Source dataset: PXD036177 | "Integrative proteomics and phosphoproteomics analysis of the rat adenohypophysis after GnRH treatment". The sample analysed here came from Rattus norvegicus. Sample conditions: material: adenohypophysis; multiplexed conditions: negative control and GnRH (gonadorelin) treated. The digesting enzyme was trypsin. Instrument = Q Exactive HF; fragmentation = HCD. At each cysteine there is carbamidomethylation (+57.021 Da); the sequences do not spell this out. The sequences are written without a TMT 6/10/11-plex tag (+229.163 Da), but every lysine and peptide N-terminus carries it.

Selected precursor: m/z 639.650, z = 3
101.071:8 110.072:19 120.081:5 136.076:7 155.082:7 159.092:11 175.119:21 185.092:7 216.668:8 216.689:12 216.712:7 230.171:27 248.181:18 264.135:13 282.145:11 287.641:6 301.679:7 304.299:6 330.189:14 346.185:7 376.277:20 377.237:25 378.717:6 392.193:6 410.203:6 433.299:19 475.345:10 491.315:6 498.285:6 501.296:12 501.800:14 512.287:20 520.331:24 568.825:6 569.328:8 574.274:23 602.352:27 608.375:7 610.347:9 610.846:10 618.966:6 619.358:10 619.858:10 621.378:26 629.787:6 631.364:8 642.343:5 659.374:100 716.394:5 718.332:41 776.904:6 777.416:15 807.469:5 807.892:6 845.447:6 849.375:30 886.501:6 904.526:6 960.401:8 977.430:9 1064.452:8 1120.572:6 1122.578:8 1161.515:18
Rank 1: FPQGPPSQMGSPMGNR (0.99)
PTMs: only the fixed ones; Chemical formula: C79[13C]4H130N23[15N]O24S2; Explained intensity: 50%; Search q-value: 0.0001; Protein: Paraspeckle component 1 (Pspc1, Q4KLH4); Residues: 466-481; Observed mass: 1915.928 Da; Order taken from the database: P2-Q3, G10-S11, P12-M13, G14-N15
Peak identities:
101.071 8 Q immonium
110.072 19 ?
120.081 5 F immonium
136.076 7 ?
155.082 7 internal GP
159.092 11 ?
175.119 21 y1
185.092 7 internal PS
216.668 8 ?
216.689 12 ?
216.712 7 ?
230.171 27 cleaved tag
248.181 18 ?
264.135 13 internal PPS-H2O
282.145 11 internal PPS
287.641 6 y5^2+
301.679 7 ?
304.299 6 ?
330.189 14 ?
346.185 7 y3
376.277 20 ?
377.237 25 b1
378.717 6 ?
392.193 6 ?
410.203 6 internal PPSQ
433.299 19 ?
475.345 10 ?
491.315 6 ?
498.285 6 ?
501.296 12 ?
501.800 14 ?
512.287 20 ?
520.331 24 ?
568.825 6 ?
569.328 8 ?
574.274 23 y5
602.352 27 b3
608.375 7 ?
610.347 9 ?
610.846 10 ?
618.966 6 ?
619.358 10 ?
619.858 10 ?
621.378 26 ?
629.787 6 y12^2+
631.364 8 ?
642.343 5 b4-NH3
659.374 100 b4
716.394 5 ?
718.332 41 y7
776.904 6 ?
777.416 15 ?
807.469 5 ?
807.892 6 ?
845.447 6 ?
849.375 30 y8
886.501 6 ?
904.526 6 ?
960.401 8 y9-NH3
977.430 9 y9
1064.452 8 y10
1120.572 6 ?
1122.578 8 ?
1161.515 18 y11